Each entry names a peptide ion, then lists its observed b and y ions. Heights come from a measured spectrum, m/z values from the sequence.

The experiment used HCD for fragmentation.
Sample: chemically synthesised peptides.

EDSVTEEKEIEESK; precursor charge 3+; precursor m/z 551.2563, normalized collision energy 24
147.113 1 y1
234.145 4 y2
245.077 2 b2
246.619 1 y4++
303.161 1 y5++
332.109 1 b3
363.187 1 y3
367.682 1 y6++
431.177 1 b4
431.729 2 y7++
492.230 6 y4
496.251 7 y8++
532.225 1 b5
560.772 13 y9++
580.770 1 b10++
605.314 3 y5
611.296 100 y10++
660.830 10 y11++
704.346 18 y12++
709.812 1 b12++
734.357 2 y6
761.860 4 y13++
862.452 1 y7
918.405 1 b8
991.494 1 y8
1120.537 1 y9
1160.532 1 b10
1221.584 1 y10
1289.574 1 b11

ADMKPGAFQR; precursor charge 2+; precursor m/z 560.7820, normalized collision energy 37
175.119 8 y1
187.071 3 b2
303.178 1 y2
318.112 1 b3
338.182 6 y6++
402.230 2 y7++
450.246 2 y3
521.283 2 y4
525.263 1 y9++
543.260 1 b5
578.305 8 y5
675.357 100 y6
803.452 5 y7
934.493 2 y8

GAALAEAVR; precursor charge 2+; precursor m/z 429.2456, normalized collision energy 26
129.066 16 b2
175.119 5 y1
200.103 43 b3
237.637 1 y4++
273.156 1 y5++
274.187 3 y2
313.187 6 b4
329.698 5 y6++
345.224 11 y3
365.216 2 y7++
384.224 2 b5
400.735 1 y8++
474.267 31 y4
513.267 1 b6
545.304 100 y5
584.304 1 b7
658.388 29 y6
729.425 16 y7

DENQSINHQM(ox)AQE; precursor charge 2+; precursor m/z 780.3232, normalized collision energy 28
148.060 19 y1
245.077 100 b2
276.119 96 y2
347.156 49 y3
359.120 60 b3
487.178 58 b4
494.192 12 y4
533.731 14 b9++
574.210 47 b5
601.267 8 y10++
607.249 55 b10++
622.250 13 y5
642.767 58 b11++
658.288 17 y11++
687.294 13 b6
706.797 34 b12++
722.810 6 y12++
759.309 30 y6
801.337 4 b7
873.352 73 y7
938.396 19 b8
986.436 39 y8
1066.455 32 b9
1073.468 78 y9
1201.527 9 y10
1213.490 56 b10
1284.527 60 b11
1315.570 4 y11

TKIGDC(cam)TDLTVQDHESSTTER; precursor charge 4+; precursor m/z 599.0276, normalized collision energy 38
175.119 58 y1
230.150 53 b2
258.145 6 b5++
304.162 8 y2
343.234 22 b3
400.255 7 b4
405.209 15 y3
473.715 43 y8++
502.740 8 b9++
506.257 12 y4
515.282 19 b5
531.228 31 y9++
553.263 12 b10++
593.289 33 y5
595.258 24 y10++
644.792 56 y11++
675.313 7 b6
680.321 100 y6
695.316 59 y12++
751.858 14 y13++
776.361 7 b7
809.364 97 y7
809.371 97 y14++
891.388 42 b8
946.422 65 y8
1061.449 57 y9
1189.508 33 y10
1288.576 9 y11

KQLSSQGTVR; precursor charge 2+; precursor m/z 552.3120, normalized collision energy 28
175.119 52 y1
257.161 12 b2
432.257 10 y4
488.265 12 y9++
544.309 30 b5
647.347 11 y6
734.379 35 y7
847.463 100 y8
975.522 74 y9

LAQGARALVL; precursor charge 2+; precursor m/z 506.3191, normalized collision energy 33
132.102 29 y1
185.128 32 b2
231.170 19 y2
299.177 8 b6++
313.187 6 b3
334.696 10 b7++
344.254 1 y3
391.238 2 b8++
571.393 5 y5
597.347 23 b6
642.430 10 y6
668.384 33 b7
699.451 100 y7
781.468 58 b8
827.510 90 y8
880.536 24 b9
898.547 47 y9

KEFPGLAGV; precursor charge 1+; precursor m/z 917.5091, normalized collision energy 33
118.086 1 y1
175.108 2 y2
246.145 4 y3
258.145 5 b2
359.229 3 y4
405.213 14 b3
416.250 3 y5
502.266 2 b4
513.303 100 y6
559.287 4 b5
660.372 25 y7
672.372 18 b6
743.409 17 b7
800.430 4 b8

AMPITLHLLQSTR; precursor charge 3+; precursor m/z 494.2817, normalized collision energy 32
175.119 9 y1
203.085 20 b2
276.167 4 y2
302.674 1 y5++
359.216 1 y6++
363.199 17 y3
427.746 67 y7++
484.288 13 y8++
491.257 46 y4
534.812 84 y9++
591.354 54 y10++
604.341 77 y5
639.880 100 y11++
717.425 63 y6
854.484 61 y7
967.568 19 y8
1068.616 33 y9
1181.700 3 y10

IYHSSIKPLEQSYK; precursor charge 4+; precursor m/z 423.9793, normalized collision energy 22
147.113 3 y1
199.108 1 y3++
207.610 1 b3++
251.126 1 b4++
263.137 1 y4++
277.155 1 b2
277.157 1 b7+++
294.642 1 b5++
309.508 1 b8+++
310.176 2 y2
327.658 1 y5++
347.203 1 b9+++
351.184 1 b6++
369.213 1 y9+++
390.217 4 b10+++
397.208 9 y3
414.214 3 b3
415.232 9 b7++
427.235 2 y11+++
432.727 6 y7++
432.903 2 b11+++
461.914 1 b12+++
463.758 1 b8++
472.921 8 y12+++
496.774 2 y8++
501.246 1 b4
516.268 2 b13+++
520.300 3 b9++
525.267 5 y4
527.275 100 y13+++
553.316 2 y9++
584.822 5 b10++
588.278 1 b5
596.832 2 y10++
640.348 9 y11++
648.851 1 b11++
654.309 1 y5
692.367 1 b12++
701.362 1 b6
708.878 1 y12++
767.393 1 y6
829.457 1 b7
864.446 2 y7

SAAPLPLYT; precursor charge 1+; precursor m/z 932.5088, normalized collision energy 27
120.066 1 y1
159.076 1 b2
230.114 3 b3
283.129 18 y2
327.166 14 b4
396.213 2 y3
440.250 15 b5
493.266 100 y4
537.303 4 b6
606.350 3 y5
650.387 8 b7
703.403 21 y6
774.440 6 y7
813.451 6 b8

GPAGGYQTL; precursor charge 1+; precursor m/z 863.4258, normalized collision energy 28
132.102 7 y1
155.081 10 b2
226.119 14 b3
233.150 4 y2
283.140 17 b4
340.162 30 b5
361.208 19 y3
503.225 100 b6
524.271 10 y4
581.293 3 y5
631.283 86 b7
638.314 15 y6
709.352 5 y7
732.331 53 b8
806.404 12 y8